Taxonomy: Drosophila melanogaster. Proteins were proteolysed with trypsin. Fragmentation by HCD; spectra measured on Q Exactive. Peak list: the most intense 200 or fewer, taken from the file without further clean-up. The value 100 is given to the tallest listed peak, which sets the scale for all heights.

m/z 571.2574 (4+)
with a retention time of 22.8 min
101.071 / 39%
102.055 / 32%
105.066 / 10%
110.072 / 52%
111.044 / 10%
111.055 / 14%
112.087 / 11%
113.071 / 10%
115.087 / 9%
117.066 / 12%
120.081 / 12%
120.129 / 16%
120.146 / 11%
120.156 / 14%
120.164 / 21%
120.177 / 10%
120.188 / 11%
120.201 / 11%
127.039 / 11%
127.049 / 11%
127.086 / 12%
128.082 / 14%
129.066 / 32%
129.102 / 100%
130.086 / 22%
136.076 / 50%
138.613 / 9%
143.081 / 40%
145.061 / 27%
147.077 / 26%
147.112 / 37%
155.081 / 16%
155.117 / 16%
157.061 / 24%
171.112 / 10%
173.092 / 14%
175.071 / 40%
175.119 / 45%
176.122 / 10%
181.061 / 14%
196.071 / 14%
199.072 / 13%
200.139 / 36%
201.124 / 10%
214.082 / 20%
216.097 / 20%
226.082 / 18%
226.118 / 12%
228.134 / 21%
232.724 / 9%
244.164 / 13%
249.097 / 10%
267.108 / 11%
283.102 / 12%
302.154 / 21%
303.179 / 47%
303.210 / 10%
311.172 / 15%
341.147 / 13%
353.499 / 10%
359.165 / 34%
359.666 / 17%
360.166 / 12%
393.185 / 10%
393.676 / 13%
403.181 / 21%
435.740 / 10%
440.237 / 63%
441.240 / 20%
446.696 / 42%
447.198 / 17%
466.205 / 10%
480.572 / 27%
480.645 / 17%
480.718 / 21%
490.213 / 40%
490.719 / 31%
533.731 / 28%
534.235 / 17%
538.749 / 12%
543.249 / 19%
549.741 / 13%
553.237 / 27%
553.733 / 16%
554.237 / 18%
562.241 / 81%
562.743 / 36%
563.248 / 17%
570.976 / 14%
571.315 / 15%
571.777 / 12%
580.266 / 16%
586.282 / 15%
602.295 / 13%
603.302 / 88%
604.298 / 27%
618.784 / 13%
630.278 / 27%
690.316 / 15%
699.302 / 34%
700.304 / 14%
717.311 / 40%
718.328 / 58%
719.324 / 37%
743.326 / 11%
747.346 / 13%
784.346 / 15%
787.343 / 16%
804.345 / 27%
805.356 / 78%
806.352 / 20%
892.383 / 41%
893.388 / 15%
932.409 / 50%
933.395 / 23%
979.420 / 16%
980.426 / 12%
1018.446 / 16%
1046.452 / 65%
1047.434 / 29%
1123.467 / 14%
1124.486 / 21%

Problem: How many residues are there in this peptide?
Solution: 21 amino acid residues.

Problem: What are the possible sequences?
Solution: SDRPSSSSQNIGSSSSN[Deamidated]YHQR - 99%

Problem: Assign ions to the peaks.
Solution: 175.119 -> y1; 303.179 -> y2; 440.237 -> y3; 603.302 -> y4; 302.154 -> y4^2+; 718.328 -> y5; 805.356 -> y6; 403.181 -> y6^2+; 892.383 -> y7; 446.696 -> y7^2+; 979.420 -> y8; 490.213 -> y8^2+; 533.731 -> y9^2+; 1123.467 -> y10; 562.241 -> y10^2+; 618.784 -> y11^2+; 359.165 -> b3; 543.249 -> b5; 630.278 -> b6; 717.311 -> b7; 804.345 -> b8; 932.409 -> b9; 1046.452 -> b10; 580.266 -> b11^2+; 586.282 -> y4-NH3; 787.343 -> y6-H2O; 553.237 -> y10-H2O^2+; 699.302 -> b7-H2O; 393.676 -> b8-H2O^2+; 175.071 -> a2; 1018.446 -> a10; 117.066 -> int GS-CO; 127.049 -> int GS-H2O; 145.061 -> int GS; 171.112 -> int IG; 200.139 -> int NI-CO; 216.097 -> int SQ; 228.134 -> int NI; 101.071 -> Q immonium; 110.072 -> H immonium; 112.087 -> R-NH3 immonium; 136.076 -> Y immonium; 176.122 -> y1 isotope; 360.166 -> b3 isotope; 441.240 -> y3 isotope; 447.198 -> y7^2+ isotope; 490.719 -> y8^2+ isotope; 534.235 -> y9^2+ isotope; 562.743 -> y10^2+ isotope; 563.248 -> y10^2+ 2nd isotope; 700.304 -> b7-H2O isotope; 893.388 -> y7 isotope; 980.426 -> y8 isotope

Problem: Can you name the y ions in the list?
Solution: y1, y2, y3, y4, y5, y6, y7, y8, y9, y10 and y11.

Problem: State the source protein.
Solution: Ciz1 zinc finger protein, isoform A (Ciz1, Q9VT61), residues 128 to 148.